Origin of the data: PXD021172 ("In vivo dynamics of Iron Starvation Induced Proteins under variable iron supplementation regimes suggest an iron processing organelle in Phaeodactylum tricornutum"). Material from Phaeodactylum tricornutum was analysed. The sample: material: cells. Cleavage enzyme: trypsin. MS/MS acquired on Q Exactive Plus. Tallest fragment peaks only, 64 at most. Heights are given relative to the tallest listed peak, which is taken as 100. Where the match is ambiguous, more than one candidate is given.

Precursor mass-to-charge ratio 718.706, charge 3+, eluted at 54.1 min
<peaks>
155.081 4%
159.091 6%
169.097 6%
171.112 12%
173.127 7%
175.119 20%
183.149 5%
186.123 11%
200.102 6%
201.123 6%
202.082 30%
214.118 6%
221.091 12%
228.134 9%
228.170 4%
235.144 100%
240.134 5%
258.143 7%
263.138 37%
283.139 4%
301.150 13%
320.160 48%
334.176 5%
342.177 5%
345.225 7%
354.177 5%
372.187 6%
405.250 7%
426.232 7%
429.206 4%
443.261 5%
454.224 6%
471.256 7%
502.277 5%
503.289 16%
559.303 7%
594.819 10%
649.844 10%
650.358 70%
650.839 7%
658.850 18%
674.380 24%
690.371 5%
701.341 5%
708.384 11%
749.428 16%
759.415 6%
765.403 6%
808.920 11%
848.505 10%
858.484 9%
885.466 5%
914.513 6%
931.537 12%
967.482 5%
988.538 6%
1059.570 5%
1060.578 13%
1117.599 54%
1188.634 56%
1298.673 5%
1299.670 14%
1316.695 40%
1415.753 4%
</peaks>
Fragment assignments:
175.119	y1
235.144	a2
240.134	internal-GLS-18
258.143	internal-GLS
263.138	b2
283.139	internal-SNV-18
301.150	internal-SNV
320.160	b3
334.176	internal-YGL
342.177	internal-NVQ
345.225	y3
372.187	internal-GLSN
429.206	internal-SNVQ
503.289	y5
650.358	y6
749.428	y7
808.920	y15-18^2
848.505	y8
Top hit: VYGLSNVQAGE[+57.0215]MVVFSAGLR
Probability correct: 0.15
Other candidates: VYGLSNVQAGEM[+57.0215]VVFSAGLR - 0.15
The peaks do not settle the modification site.
Neutral mass: 2153.096 Da